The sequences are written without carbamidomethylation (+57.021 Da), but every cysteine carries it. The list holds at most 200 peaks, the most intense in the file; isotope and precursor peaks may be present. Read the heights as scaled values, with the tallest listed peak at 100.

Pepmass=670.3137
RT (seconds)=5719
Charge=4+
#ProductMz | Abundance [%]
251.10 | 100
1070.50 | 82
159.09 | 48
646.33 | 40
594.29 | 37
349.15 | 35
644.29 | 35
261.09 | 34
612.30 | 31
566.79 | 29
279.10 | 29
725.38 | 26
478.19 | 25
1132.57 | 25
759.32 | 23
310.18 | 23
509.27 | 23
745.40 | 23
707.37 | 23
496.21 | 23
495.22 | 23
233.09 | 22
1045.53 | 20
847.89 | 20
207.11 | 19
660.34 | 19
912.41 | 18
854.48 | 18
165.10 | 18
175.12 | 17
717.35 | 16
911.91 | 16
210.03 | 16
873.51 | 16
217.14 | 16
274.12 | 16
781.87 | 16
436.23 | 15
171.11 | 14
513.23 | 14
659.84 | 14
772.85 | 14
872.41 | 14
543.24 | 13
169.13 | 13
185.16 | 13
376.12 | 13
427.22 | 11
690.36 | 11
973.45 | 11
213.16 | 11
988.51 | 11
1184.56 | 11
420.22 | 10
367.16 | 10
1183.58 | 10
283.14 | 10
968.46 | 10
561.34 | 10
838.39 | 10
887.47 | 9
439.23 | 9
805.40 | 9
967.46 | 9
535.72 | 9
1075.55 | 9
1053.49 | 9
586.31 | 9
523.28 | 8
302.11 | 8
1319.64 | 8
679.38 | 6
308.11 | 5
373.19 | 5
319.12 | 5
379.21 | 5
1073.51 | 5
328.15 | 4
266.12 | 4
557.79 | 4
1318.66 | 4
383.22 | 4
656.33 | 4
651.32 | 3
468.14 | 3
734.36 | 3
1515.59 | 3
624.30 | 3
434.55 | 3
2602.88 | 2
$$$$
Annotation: 159.09 (imm. W), 283.14 (b3), 310.18 (y2), 328.15 (int(PTE)), 367.16 (b4-NH3), 376.12 (int(MED)), 420.22 (y3-H2O), 427.22 (int(PTEV)), 436.23 (int(VHAQ)), 495.22 (b5-H2O), 496.21 (b5-NH3), 509.27 (y4), 513.23 (b5), 523.28 (y9++), 557.79 (y10-H2O++), 566.79 (y10++), 594.29 (b6-H2O), 612.30 (b6), 646.33 (y5), 651.32 (y11-NH3++), 659.84 (y11++), 660.34 (y11++ isotope), 707.37 (b7-H2O), 717.35 (y12++), 725.38 (b7), 745.40 (y6), 772.85 (y13-H2O++), 781.87 (y13++), 838.39 (y14-H2O++), 911.91 (y15++), 912.41 (y15++ isotope), 967.46 (b9-H2O), 968.46 (b9-H2O isotope), 988.51 (y8), 1045.53 (y9), 1132.57 (y10), 1318.66 (y11)
Best hit: QGPTEVLMEMEDWSGN[Deamidated]KVHAQYK, good
Mods: deamidation on N16
Molecular formula: C116H176N30O39S2
Calculated mass: 2677.2152 Da
Error: +3.9 ppm
Cleavages seen: 15 of 22
Precursor neutral mass: 2677.226 Da

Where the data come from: Sample species: Salmo salar. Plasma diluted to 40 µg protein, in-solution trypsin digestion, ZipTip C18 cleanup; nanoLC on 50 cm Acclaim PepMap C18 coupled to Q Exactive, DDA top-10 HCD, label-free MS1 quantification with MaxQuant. Recorded for this sample: material: blood plasma. The proteins had been digested by trypsin. Spectra were acquired on Q Exactive.